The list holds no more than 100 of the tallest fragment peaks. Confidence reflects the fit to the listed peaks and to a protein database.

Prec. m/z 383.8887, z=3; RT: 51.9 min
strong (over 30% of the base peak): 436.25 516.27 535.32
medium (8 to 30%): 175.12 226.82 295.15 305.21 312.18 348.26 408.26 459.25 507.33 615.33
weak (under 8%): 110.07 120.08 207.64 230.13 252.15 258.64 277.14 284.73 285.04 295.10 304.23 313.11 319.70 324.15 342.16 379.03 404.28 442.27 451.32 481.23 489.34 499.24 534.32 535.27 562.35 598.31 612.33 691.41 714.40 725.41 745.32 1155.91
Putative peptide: (+304.21)-MVVGFHR
Probability correct: 99%
PTMs: a TMTpro tag on the N-terminus
Molecular formula: C46[13C]7H85N13[15N]2O11S
Precursor mass error: -0.6 ppm
Explained intensity: 77%
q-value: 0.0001
Source protein: Carbonic anhydrase (cah, Q6MKW8)
Position in protein: 31-37
Residues the ladder does not order: none
Labelled peaks: 436.25 = b1, 516.27 = y4, 535.32 = b2, 615.33 = y5, 408.26 = a1, 175.12 = y1, 312.18 = y2, 305.21 = intact tag, 507.33 = a2, 459.25 = y3, 295.15 = y2-NH3, 110.07 = imm H, 120.08 = imm F, 342.16 = int. GFH, 499.24 = y4-NH3, 714.40 = y6, 258.64 = y4 2+, 598.31 = y5-NH3, 691.41 = b4, 230.13 = y3 2+

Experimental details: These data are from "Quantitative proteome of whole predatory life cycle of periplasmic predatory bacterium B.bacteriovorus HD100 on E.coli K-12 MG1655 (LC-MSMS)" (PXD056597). The analysed material came from Bdellovibrio bacteriovorus HD100. Conditions of this sample: strain: HD100 and K-12 MG1655; material: cell pellet; genotype: wild type; medium: Ca/HEPES buffer. For digestion, trypsin was used. MS instrument: Orbitrap Fusion Lumos.